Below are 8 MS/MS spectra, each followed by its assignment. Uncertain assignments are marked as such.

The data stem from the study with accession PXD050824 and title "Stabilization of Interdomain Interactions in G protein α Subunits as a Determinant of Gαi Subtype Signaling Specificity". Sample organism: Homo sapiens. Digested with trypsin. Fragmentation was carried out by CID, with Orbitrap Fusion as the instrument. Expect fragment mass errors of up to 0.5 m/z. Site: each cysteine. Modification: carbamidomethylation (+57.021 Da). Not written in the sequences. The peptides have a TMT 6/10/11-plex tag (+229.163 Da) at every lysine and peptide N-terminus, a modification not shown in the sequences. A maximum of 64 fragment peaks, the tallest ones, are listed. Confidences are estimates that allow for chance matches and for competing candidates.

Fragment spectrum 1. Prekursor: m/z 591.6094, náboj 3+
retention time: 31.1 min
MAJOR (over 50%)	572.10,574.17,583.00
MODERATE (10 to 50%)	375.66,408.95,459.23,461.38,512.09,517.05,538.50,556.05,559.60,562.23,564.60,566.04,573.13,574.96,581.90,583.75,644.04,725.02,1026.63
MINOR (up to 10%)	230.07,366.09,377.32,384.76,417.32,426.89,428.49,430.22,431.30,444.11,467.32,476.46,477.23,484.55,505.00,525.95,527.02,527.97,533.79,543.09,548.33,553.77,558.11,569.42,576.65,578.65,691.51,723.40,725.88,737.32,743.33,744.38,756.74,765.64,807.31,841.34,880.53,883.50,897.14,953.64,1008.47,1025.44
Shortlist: unidentified

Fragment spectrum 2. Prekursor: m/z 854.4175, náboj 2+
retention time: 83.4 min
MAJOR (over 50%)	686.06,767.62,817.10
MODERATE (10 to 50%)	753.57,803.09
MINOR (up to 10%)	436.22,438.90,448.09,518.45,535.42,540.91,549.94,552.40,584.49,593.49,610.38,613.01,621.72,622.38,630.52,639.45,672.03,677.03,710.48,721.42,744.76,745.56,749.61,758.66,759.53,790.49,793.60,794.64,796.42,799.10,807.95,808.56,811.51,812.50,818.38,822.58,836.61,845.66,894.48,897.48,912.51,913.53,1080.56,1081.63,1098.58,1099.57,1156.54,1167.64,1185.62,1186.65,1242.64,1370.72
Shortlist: not identified

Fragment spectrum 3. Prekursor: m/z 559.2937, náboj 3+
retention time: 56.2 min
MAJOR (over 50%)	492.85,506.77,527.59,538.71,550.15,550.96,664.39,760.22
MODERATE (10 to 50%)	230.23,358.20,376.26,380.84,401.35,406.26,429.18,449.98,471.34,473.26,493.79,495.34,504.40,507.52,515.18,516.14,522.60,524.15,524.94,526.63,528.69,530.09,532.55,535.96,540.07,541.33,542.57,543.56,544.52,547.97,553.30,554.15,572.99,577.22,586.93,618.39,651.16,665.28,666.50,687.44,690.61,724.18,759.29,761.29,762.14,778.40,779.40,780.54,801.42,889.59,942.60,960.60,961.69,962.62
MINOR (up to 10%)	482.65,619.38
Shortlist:
- SSLTCPHCQK	80%
- none of these	20%
Assignments: 376.26 y1, 401.35 y4(2+), 449.98 y5(2+), 504.40 y2, 506.77 b7(2+), 530.09 y6(2+), 553.30 prec-18(3+), 586.93 b8(2+), 618.39 b4, 619.38 b4 M+1, 651.16 b9(2+), 664.39 y3, 665.28 y3 M+1, 778.40 b5, 779.40 b5 M+1, 801.42 y4

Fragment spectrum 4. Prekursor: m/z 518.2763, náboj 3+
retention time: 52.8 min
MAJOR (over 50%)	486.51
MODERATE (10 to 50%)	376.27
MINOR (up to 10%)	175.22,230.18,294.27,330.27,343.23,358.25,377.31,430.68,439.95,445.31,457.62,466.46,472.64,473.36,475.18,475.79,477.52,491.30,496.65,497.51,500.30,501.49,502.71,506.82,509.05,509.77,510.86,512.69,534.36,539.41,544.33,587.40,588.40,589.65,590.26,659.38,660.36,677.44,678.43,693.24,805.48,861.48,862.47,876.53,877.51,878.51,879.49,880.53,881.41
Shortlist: none found

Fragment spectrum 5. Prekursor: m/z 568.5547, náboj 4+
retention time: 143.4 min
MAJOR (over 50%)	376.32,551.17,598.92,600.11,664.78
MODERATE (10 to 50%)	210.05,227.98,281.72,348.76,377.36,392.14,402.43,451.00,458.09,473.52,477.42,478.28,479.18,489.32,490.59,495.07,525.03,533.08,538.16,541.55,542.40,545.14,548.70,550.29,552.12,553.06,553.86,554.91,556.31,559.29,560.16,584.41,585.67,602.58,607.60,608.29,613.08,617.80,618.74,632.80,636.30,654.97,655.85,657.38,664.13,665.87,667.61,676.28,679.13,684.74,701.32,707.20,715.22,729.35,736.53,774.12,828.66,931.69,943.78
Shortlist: unknown

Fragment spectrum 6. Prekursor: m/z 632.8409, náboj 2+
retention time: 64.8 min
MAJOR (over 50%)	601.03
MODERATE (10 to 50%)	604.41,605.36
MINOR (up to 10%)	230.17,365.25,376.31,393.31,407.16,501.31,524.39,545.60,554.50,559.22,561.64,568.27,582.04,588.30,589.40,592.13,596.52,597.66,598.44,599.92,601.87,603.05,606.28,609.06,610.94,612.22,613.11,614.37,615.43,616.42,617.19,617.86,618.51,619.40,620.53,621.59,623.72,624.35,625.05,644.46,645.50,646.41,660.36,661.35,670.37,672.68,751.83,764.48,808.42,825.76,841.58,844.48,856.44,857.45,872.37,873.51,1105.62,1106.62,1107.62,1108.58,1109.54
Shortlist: unidentified

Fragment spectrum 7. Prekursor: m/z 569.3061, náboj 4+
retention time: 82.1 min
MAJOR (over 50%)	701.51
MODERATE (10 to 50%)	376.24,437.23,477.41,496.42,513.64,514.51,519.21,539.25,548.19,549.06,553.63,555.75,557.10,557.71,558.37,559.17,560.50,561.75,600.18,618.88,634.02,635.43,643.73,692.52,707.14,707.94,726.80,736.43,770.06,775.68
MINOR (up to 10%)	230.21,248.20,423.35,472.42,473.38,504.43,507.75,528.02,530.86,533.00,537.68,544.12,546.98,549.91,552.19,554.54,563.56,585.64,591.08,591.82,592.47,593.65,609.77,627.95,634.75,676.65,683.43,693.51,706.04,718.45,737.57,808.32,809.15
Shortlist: not identified

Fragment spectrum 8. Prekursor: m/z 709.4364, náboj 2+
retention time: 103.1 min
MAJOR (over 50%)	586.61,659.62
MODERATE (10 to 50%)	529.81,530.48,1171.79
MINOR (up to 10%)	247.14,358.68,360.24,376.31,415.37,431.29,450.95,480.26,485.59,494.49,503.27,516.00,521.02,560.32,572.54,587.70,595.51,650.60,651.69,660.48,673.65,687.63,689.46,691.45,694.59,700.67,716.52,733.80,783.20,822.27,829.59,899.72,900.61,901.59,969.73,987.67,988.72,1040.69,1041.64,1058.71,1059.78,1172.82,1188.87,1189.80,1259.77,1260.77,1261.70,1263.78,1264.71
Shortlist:
- LSRNKDAR	25%
- none of these	75%
Assignments: 586.61 b3, 587.70 b3 M+1, 1058.71 y7-17, 1059.78 y7-17 M+1